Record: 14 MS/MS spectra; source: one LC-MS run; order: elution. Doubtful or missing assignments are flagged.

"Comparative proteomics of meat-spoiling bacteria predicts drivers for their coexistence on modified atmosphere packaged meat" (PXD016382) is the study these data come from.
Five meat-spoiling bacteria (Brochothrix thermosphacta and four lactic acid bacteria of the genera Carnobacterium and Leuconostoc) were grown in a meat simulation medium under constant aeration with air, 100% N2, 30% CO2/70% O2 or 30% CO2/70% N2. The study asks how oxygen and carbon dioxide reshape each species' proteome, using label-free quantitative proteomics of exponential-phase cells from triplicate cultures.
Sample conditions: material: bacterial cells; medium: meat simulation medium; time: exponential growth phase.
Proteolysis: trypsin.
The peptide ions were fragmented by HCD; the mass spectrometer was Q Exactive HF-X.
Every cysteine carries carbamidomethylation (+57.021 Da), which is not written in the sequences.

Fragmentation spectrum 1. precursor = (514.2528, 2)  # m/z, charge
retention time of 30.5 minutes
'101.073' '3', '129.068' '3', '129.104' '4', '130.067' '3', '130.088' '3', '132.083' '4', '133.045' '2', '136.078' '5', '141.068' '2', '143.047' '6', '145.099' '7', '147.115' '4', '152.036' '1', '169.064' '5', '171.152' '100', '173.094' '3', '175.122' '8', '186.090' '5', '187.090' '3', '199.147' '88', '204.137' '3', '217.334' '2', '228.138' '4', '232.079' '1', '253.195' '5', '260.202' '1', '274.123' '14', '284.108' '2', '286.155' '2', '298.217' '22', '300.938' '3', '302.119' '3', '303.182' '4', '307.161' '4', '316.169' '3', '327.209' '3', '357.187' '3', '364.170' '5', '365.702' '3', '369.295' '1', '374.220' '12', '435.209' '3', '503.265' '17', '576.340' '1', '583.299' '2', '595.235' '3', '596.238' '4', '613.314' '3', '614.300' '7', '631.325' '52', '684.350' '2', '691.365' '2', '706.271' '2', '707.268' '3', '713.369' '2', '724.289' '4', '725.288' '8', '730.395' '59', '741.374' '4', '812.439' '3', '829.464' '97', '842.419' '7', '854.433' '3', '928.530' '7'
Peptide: GQTGTCYLK, 0.90
Elemental formula: C43H70N12O15S; Observed mass: 1026.491 Da; Order not shown by the fragments: G1-Q2, C6-Y7
Marked peaks: y1 147.115, y2 260.202, y4 583.299, y5 684.350, y6 741.374, y7 842.419, b2 186.090, y1-H2O 129.104, y1-NH3 130.088, b2-NH3 169.064, Q immonium 101.073, C(cam) immonium 133.045, Y immonium 136.078
Probably co-isolated: VVVVQEAQR (2+, m/z 514.30): y1 175.122, b2 199.147, b3 298.217, y2 303.182, y3 374.220, y4 503.265, y5 631.325, y6 730.395, y7 829.464, y8 928.530

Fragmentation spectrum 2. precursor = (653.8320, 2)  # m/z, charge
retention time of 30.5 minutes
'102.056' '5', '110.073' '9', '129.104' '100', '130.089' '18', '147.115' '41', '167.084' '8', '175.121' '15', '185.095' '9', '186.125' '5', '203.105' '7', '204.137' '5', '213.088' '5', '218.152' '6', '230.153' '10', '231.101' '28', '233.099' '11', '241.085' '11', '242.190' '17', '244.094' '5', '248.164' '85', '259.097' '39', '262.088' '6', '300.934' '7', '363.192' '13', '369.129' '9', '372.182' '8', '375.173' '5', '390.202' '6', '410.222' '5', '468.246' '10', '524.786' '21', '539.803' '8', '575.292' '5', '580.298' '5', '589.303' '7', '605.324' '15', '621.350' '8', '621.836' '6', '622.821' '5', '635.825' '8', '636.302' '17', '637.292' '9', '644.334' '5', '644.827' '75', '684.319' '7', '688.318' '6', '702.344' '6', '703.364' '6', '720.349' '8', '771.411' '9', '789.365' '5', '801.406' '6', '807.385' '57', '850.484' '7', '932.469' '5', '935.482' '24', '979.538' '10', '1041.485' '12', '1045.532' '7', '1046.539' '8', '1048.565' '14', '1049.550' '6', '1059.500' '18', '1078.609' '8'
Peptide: EELKSDLEDTK, 0.99
Elemental formula: C54H91N13O24; Observed mass: 1305.649 Da; Order not shown by the fragments: L7-E8
Marked peaks: y1 147.115, y2 248.164, y3 363.192, y5 605.324, y6 720.349, y7 807.385, y8 935.482, y8 2+ 468.246, y9 1048.565, y9 2+ 524.786, y10 2+ 589.303, b2 259.097, b3 372.182, b6 702.344, b9 1059.500, y1-H2O 129.104, y1-NH3 130.089, y2-H2O 230.153, y7-H2O 789.365, y10-H2O 2+ 580.298, b2-H2O 241.085, b9-H2O 1041.485, a1 102.056, a2 231.101, p-H2O 2+ 644.827, internal LK 242.190

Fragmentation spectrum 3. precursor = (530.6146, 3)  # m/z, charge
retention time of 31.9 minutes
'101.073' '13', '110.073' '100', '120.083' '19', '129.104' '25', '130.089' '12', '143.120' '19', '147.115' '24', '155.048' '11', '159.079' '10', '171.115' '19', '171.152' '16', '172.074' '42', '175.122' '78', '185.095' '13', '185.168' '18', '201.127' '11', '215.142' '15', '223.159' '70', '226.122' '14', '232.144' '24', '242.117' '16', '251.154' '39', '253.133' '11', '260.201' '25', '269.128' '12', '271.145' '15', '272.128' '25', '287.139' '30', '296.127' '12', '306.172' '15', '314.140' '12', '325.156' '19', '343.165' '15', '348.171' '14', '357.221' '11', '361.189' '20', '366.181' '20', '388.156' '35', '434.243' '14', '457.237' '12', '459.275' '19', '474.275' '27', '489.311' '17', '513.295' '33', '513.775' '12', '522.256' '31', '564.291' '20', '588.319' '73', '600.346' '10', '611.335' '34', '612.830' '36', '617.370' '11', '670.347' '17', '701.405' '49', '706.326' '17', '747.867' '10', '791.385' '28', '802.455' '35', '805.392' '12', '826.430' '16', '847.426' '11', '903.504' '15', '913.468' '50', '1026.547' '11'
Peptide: HIDPSITSQHLEGR, 0.99
Elemental formula: C67H108N22O23; Observed mass: 1588.822 Da; Order not shown by the fragments: H1-I2, P4-T7, S8-Q9
Marked peaks: y1 175.122, y2 232.144, y3 361.189, y4 474.275, y5 611.335, y5 2+ 306.172, y7 826.430, y11 2+ 612.830, y12 2+ 670.347, b2 251.154, b3 366.181, b3-H2O 348.171, a2 223.159, Q immonium 101.073, H immonium 110.073
Probably co-isolated: GTTTIENVAR (2+, m/z 531.29): b2 159.079, y4 459.275, y5 588.319, y6 701.405, y7 802.455, y8 903.504

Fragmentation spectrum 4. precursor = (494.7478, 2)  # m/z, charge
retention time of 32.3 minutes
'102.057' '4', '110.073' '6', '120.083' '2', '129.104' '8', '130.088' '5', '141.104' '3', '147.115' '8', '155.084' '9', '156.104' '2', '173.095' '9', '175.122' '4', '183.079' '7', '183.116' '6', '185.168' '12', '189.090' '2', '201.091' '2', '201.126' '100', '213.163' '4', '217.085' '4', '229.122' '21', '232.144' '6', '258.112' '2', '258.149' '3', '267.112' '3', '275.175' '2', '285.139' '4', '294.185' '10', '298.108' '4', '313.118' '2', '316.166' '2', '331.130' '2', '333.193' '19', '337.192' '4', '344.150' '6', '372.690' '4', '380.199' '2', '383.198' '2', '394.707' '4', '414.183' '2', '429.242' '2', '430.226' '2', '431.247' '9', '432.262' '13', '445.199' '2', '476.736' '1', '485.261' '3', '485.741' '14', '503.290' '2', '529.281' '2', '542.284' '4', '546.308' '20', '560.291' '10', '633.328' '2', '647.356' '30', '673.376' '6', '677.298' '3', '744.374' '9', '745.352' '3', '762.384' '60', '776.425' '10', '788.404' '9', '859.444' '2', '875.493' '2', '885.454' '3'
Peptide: EADLEHFK, 0.99
Elemental formula: C44H65N11O15; Observed mass: 987.481 Da; Order not shown by the fragments: none
Marked peaks: y1 147.115, y2 294.185, y3 431.247, y4 560.291, y5 673.376, y5 2+ 337.192, y6 788.404, y6 2+ 394.707, y7 859.444, y7 2+ 430.226, b2 201.091, y1-H2O 129.104, y1-NH3 130.088, y4-H2O 542.284, b2-H2O 183.079, b3-H2O 298.108, b6-H2O 677.298, a1 102.057, a2 173.095, p-H2O 2+ 485.741, internal LEH 380.199, internal EHF 414.183, H immonium 110.073, F immonium 120.083

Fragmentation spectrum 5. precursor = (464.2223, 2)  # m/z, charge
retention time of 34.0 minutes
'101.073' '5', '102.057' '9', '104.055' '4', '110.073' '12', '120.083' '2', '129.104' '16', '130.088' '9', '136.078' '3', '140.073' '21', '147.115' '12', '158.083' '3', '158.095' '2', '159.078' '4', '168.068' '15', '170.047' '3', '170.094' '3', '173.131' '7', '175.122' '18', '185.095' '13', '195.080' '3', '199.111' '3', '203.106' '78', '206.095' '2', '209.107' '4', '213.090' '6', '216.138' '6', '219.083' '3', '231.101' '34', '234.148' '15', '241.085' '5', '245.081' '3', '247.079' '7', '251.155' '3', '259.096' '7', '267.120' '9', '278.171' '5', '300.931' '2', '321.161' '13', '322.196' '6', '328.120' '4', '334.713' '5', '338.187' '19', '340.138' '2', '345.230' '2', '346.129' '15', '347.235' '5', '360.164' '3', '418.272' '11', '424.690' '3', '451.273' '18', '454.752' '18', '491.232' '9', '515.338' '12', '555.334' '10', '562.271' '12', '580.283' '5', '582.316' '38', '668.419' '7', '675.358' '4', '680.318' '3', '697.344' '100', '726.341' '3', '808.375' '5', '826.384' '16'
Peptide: TEDMIYR, 0.99
Elemental formula: C39H62N10O14S; Observed mass: 926.430 Da; Order not shown by the fragments: none
Marked peaks: y1 175.122, y2 338.187, y3 451.273, y4 582.316, y5 697.344, y6 826.384, b2 231.101, b3 346.129, y1-NH3 158.095, y2-NH3 321.161, y5-NH3 680.318, y6-H2O 808.375, b2-H2O 213.090, b3-H2O 328.120, a2 203.106, internal DM-CO 219.083, internal ED 245.081, internal DM 247.079, internal DMI 360.164, E immonium 102.057, M immonium 104.055, Y immonium 136.078

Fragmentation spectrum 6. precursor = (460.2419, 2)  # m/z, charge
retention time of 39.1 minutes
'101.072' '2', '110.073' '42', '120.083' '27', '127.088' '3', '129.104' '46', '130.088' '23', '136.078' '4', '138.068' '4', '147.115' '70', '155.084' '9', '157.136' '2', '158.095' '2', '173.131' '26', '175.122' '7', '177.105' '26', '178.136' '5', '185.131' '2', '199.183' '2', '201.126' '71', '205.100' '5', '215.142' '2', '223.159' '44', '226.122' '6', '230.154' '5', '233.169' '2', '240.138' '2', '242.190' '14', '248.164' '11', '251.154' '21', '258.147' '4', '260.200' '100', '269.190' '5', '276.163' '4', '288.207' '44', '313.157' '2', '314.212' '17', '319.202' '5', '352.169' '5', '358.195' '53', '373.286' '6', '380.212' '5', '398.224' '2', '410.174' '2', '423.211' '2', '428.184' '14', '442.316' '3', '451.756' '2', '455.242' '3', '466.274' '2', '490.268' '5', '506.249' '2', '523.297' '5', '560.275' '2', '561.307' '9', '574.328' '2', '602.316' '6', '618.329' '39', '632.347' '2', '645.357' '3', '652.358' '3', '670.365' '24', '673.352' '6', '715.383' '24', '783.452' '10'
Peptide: GFPGASDLR, 0.99
Elemental formula: C40H62N12O13; Observed mass: 918.469 Da; Order not shown by the fragments: G1-F2, S6-D7
Marked peaks: y1 175.122, y2 288.207, y4 490.268, y5 561.307, y6 618.329, y7 715.383, y7 2+ 358.195, b2 205.100, y1-NH3 158.095, a2 177.105, internal PGA 226.122, internal PGAS 313.157, internal PGASD 428.184, F immonium 120.083

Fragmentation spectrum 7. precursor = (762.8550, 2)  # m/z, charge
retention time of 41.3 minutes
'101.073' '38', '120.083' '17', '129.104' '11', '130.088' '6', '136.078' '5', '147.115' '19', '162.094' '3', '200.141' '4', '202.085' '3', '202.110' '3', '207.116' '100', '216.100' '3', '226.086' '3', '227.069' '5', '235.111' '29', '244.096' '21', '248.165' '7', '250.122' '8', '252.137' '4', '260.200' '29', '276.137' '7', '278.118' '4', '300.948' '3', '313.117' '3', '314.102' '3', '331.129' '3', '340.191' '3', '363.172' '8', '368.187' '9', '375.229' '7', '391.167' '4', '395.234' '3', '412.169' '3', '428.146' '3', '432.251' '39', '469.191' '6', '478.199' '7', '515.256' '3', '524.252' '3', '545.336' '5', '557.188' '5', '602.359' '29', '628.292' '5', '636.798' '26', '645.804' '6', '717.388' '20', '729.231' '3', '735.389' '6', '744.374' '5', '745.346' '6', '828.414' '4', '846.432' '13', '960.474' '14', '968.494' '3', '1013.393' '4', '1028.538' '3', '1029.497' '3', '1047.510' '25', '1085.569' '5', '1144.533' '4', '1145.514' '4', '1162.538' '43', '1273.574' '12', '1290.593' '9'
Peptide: SFQDSNEDGIGDLK, 0.50; alternatively SFQDSNEDGIGDIK, 0.50
Observed mass: 1523.695 Da
Marked peaks, assuming the first: y1 147.115, y2 260.200, y3 375.229, y4 432.251, y5 545.336, y6 602.359, y7 717.388, y8 846.432, y9 960.474, y10 1047.510, y11 1162.538, y12 1290.593, y12 2+ 645.804, b2 235.111, b3 363.172, b4 478.199, y1-H2O 129.104, y1-NH3 130.088, y8-H2O 828.414, y10-H2O 1029.497, y10-H2O 2+ 515.256, y11-H2O 1144.533, y11-NH3 1145.514, y12-NH3 1273.574, y12-H2O 2+ 636.798, a2 207.116, internal SN 202.085, internal QD-CO 216.100, internal QD 244.096, internal FQ 276.137, internal QDS-H2O 313.117, internal QDS 331.129, internal FQD 391.167, Q immonium 101.073, F immonium 120.083

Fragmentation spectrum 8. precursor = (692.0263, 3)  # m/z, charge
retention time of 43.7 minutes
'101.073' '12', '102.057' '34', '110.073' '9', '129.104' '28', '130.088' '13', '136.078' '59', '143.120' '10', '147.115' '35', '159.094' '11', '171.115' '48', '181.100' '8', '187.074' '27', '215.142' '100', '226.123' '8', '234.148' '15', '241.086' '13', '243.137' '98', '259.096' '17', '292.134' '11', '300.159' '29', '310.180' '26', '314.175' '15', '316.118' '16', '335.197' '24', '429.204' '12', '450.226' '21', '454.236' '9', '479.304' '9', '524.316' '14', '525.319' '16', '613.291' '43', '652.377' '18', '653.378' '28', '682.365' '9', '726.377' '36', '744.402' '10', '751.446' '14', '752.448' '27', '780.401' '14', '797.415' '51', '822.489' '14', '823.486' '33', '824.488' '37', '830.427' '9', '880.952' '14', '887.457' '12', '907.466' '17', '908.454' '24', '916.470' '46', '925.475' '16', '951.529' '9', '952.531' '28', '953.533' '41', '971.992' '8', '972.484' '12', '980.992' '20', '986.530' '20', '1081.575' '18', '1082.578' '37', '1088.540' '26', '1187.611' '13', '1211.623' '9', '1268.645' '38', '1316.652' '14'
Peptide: IEATTNKEVYQALYDTSK, 0.99
Elemental formula: C91H144N22O33; Observed mass: 2073.057 Da; Order not shown by the fragments: T5-K7
Marked peaks: y1 147.115, y2 234.148, y3 335.197, y4 450.226, y5 613.291, y6 726.377, y7 797.415, y8 925.475, y9 1088.540, y10 1187.611, y11 1316.652, y14 2+ 830.427, y15 2+ 880.952, y16 2+ 916.470, y17 2+ 980.992, b2 243.137, b3 314.175, b8 887.457, b9 986.530, y1-H2O 129.104, y1-NH3 130.088, y8-H2O 907.466, y8-NH3 908.454, y8-H2O 2+ 454.236, y17-H2O 2+ 971.992, y17-NH3 2+ 972.484, a2 215.142, internal YQ 292.134, Q immonium 101.073, E immonium 102.057, Y immonium 136.078

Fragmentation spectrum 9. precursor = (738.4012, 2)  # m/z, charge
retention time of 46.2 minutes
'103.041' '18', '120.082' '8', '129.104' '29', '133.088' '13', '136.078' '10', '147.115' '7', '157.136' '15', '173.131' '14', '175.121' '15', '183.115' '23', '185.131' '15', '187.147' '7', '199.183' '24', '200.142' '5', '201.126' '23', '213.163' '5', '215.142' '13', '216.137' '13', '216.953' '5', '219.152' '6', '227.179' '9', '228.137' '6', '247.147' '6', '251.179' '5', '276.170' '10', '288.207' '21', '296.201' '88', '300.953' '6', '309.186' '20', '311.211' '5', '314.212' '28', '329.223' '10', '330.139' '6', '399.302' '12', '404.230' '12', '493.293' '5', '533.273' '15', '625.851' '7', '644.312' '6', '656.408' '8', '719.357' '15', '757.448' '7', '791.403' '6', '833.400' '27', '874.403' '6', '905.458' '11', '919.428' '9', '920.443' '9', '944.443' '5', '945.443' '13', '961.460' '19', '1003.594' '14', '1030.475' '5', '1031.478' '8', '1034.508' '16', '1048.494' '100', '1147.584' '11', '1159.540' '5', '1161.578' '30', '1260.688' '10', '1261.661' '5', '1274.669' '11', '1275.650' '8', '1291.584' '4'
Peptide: SKLIENWTTDLR, 0.90
Elemental formula: C65H106N18O21; Observed mass: 1474.788 Da; Order not shown by the fragments: S1-K2, N6-D10
Marked peaks: y1 175.121, y2 288.207, y7 905.458, y8 1034.508, y9 1147.584, b2 216.137, b3 329.223, b3-H2O 311.211
Probably co-isolated: VTLISQNWEQTR (2+, m/z 737.89): b2 201.126, y2 276.170, b3 314.212, y3 404.230, y4 533.273, y5 719.357, y6 833.400, y7 961.460, y8 1048.494, y9 1161.578, y10 1274.669

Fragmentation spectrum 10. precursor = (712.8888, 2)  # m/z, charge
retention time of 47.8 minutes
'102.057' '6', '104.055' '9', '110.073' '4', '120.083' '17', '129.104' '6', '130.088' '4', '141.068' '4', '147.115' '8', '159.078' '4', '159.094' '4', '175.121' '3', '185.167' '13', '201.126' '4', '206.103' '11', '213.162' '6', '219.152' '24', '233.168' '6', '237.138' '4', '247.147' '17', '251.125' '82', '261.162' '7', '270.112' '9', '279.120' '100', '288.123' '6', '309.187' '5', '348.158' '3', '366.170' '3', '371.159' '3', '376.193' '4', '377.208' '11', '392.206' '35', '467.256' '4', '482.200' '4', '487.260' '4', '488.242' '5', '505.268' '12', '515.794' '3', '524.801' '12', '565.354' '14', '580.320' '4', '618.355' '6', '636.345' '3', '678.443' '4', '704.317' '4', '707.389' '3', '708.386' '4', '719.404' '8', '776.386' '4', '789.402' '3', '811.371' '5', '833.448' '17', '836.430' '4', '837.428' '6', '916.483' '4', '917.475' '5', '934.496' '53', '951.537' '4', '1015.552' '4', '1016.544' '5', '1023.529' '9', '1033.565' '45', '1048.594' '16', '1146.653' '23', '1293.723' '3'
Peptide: MFIVTNTIQTEK, 0.99
Elemental formula: C63H105N15O20S; Observed mass: 1423.763 Da; Order not shown by the fragments: T10-E11
Marked peaks: y1 147.115, y3 377.208, y4 505.268, y5 618.355, y6 719.404, y7 833.448, y8 934.496, y9 1033.565, y10 1146.653, y11 1293.723, b2 279.120, b3 392.206, y1-H2O 129.104, y1-NH3 130.088, y4-H2O 487.260, y4-NH3 488.242, y8-H2O 916.483, y8-NH3 917.475, y9-H2O 1015.552, y9-NH3 1016.544, b7-H2O 789.402, a2 251.125, internal IV-CO 185.167, internal VT 201.126, internal IV 213.162, internal FI-CO 233.168, internal FI 261.162, E immonium 102.057, M immonium 104.055, F immonium 120.083

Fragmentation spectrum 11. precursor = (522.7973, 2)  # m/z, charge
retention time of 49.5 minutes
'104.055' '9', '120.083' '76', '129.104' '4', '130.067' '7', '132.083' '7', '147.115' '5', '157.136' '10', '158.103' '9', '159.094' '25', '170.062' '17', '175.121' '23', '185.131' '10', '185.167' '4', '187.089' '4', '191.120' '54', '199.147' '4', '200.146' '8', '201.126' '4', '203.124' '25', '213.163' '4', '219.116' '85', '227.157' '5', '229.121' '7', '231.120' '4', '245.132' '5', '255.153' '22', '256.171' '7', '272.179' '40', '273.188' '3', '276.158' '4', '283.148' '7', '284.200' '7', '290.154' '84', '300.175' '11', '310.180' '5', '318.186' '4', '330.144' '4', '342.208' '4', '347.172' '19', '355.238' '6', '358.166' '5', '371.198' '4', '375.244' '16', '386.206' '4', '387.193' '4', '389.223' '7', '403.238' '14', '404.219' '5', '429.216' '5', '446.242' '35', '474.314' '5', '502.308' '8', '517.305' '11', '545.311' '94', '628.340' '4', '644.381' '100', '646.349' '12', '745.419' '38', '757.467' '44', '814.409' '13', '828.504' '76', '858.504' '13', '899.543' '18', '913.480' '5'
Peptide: WLVELQEK, 0.90
Elemental formula: C49H77N11O14; Observed mass: 1043.580 Da; Order not shown by the fragments: none
Marked peaks: y1 147.115, y2 276.158, y3 404.219, y4 517.305, y5 646.349, y6 745.419, y7 858.504, b2 300.175, y1-H2O 129.104, y3-H2O 386.206, y3-NH3 387.193, y5-H2O 628.340, a2 272.179, W immonium 159.094

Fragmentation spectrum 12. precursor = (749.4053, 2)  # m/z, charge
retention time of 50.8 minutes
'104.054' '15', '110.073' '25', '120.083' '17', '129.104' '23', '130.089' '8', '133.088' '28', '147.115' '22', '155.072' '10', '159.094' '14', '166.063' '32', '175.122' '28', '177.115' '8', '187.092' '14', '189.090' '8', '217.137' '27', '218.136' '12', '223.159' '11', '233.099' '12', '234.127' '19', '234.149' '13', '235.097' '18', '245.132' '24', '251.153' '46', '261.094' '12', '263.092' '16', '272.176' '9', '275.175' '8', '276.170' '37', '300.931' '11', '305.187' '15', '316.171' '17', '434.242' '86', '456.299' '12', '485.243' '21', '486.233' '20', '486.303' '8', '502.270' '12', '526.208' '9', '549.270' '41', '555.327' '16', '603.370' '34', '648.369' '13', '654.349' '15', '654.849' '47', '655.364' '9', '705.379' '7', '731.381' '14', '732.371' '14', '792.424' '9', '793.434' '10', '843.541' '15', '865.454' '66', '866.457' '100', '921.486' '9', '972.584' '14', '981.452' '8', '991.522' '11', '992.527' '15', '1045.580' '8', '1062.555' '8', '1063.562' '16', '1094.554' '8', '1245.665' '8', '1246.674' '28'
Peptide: SDWHEGVLGIVASK, 0.90
Elemental formula: C67H104N18O21; Observed mass: 1496.796 Da; Order not shown by the fragments: S1-D2, G6-G9
Marked peaks: y1 147.115, y2 234.149, y3 305.187, y9 843.541, y10 972.584, y11 2+ 555.327, y12 2+ 648.369, b4 526.208, b9 981.452, b10 1094.554, y1-H2O 129.104, y1-NH3 130.089, H immonium 110.073, W immonium 159.094

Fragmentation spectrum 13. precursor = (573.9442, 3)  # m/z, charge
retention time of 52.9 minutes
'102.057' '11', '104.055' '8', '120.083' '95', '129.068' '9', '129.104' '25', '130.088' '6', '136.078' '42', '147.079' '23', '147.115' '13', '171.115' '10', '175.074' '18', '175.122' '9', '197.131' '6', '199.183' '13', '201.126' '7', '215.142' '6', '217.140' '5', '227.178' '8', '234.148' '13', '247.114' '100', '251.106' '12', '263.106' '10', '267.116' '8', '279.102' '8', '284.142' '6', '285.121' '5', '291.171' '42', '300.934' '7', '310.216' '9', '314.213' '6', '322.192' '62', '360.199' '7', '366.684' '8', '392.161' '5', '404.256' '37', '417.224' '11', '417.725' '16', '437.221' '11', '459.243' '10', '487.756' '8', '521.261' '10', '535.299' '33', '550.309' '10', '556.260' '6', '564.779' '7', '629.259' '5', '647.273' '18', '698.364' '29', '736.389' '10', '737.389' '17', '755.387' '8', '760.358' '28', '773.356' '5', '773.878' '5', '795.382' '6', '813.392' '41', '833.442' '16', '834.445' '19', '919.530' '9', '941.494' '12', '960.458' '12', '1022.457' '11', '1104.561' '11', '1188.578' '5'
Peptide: SSNDKDLFDYMIGSK, 0.99
Elemental formula: C74H114N18O27S; Observed mass: 1718.811 Da; Order not shown by the fragments: N3-K5
Marked peaks: y1 147.115, y2 234.148, y3 291.171, y4 404.256, y5 535.299, y6 698.364, y7 813.392, y8 960.458, y10 1188.578, b2 175.074, b6 647.273, b7 760.358, b9 1022.457, y1-H2O 129.104, y1-NH3 130.088, y7-H2O 795.382, b6-H2O 629.259, a2 147.079, internal IG 171.115, internal DY-CO 251.106, internal FD 263.106, internal DY 279.102, M immonium 104.055, F immonium 120.083, Y immonium 136.078

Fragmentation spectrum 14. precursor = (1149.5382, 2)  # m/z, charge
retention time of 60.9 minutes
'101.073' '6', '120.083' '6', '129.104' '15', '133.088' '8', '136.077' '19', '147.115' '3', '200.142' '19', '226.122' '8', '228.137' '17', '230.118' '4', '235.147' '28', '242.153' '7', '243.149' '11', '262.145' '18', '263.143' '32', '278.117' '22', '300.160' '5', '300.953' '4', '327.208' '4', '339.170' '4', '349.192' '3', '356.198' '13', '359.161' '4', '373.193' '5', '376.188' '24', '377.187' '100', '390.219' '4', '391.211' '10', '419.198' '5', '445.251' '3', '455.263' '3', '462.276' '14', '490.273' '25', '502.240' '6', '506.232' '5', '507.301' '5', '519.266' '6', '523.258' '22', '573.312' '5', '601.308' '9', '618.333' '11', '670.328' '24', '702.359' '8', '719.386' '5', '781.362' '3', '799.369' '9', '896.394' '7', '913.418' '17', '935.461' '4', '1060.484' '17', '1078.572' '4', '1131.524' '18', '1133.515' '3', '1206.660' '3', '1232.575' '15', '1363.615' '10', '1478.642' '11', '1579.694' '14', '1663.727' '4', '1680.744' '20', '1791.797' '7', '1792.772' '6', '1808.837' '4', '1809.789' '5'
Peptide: VYNLQTTDMTAFNEFFNKD, 0.99
Elemental formula: C103H148N24O34S; Observed mass: 2297.062 Da; Order not shown by the fragments: V1-Y2, K18-D19
Marked peaks: y2 262.145, y3 376.188, y4 523.258, y5 670.328, y6 799.369, y7 913.418, y8 1060.484, y9 1131.524, y10 1232.575, y11 1363.615, y12 1478.642, y13 1579.694, y14 1680.744, b2 263.143, b3 377.187, b4 490.273, b5 618.333, b6 719.386, b8 935.461, y3-NH3 359.161, y4-NH3 506.232, y6-H2O 781.362, y7-NH3 896.394, y14-NH3 1663.727, b5-NH3 601.308, b6-NH3 702.359, a2 235.147, a3 349.192, a4 462.276, internal NL-CO 200.142, internal NL 228.137, internal QT 230.118, internal LQ 242.153, internal NK 243.149, internal YN 278.117, internal NLQ 356.198, internal FNK 390.219, internal YNLQ 519.266, Q immonium 101.073, F immonium 120.083, Y immonium 136.077